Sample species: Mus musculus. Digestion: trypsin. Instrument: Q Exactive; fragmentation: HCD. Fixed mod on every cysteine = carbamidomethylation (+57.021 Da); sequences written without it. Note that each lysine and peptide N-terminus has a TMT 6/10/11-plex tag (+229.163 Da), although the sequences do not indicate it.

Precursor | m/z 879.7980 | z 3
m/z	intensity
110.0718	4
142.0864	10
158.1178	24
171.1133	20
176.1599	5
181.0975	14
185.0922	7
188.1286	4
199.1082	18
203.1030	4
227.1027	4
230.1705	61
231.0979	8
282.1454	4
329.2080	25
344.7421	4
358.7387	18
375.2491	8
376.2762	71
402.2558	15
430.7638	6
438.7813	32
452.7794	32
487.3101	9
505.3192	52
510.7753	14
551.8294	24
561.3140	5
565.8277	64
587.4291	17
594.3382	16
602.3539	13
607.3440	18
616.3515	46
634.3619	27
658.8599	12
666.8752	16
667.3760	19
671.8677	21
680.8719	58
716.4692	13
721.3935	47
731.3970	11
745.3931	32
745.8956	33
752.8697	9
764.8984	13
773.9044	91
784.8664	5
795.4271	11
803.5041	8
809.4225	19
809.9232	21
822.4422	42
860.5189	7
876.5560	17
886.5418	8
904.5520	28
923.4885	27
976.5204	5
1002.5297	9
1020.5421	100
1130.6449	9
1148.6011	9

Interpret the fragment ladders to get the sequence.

Taking the precursor at m/z 879.7980 with its charge of 3+, we get a neutral mass of 2636.372 Da.

y ions in order from the C-terminus, measured from water plus a proton (19.018):
y1 376.2762: +357.2584 = K(+229.16)
y2 505.3192: +129.0430 = E
y3 634.3619: +129.0427 = E
y4 721.3935: +87.0316 = S
y5 822.4422: +101.0487 = T
y6 923.4885: +101.0463 = T
y7 1020.5421: +97.0536 = P
y(n) 1148.6011: +128.0590 = possibly Q, or A + G
MH+ - last y ion: 1488.78 = an open gap

b series, read from the N-terminus, starting from a proton (1.007):
b1 587.4291: +586.4218 = K(+229.16) with the terminal +229.16
b2 716.4692: +129.0401 = E
b3 803.5041: +87.0349 = S
b4 904.5520: +101.0479 = T
b6 1130.6449: +226.0929 = possibly E + P

b 1130.6449 plus y 1148.6011 differs from the neutral mass plus two protons by 359.14 = an open gap

These singly charged ions give only part of the sequence: KEST{226.0929}{359.14}{128.0590}PTTSEEK.

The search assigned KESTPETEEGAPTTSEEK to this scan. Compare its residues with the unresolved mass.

226.0929: PE, 226.095 by calculation
359.14: TEE, 359.133 by calculation
128.0590: GA, 128.059 by calculation
Peptide mass: 2636.364 Da (calculated).

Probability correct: 99%
Identified fragments: 376.2762 y1; 505.3192 y2; 634.3619 y3; 721.3935 y4; 822.4422 y5; 923.4885 y6; 1020.5421 y7; 510.7753 y7(2+); 1148.6011 y9; 587.4291 b1; 716.4692 b2; 358.7387 b2(2+); 803.5041 b3; 402.2558 b3(2+); 904.5520 b4; 452.7794 b4(2+); 1130.6449 b6; 565.8277 b6(2+); 616.3515 b7(2+); 680.8719 b8(2+); 745.3931 b9(2+); 773.9044 b10(2+); 809.4225 b11(2+); 487.3101 y2-18; 886.5418 b4-18; 607.3440 b7-18(2+); 671.8677 b8-18(2+); 764.8984 b10-18(2+); 876.5560 a4; 171.1133 internal TP-28; 181.0975 internal TP-18; 185.0922 internal TT-18; 199.1082 internal TP; 203.1030 internal TT; 227.1027 internal PE; 231.0979 internal ET; 230.1705 whole tag; 745.8956 b9(2+) M+1; 809.9232 b11(2+) M+1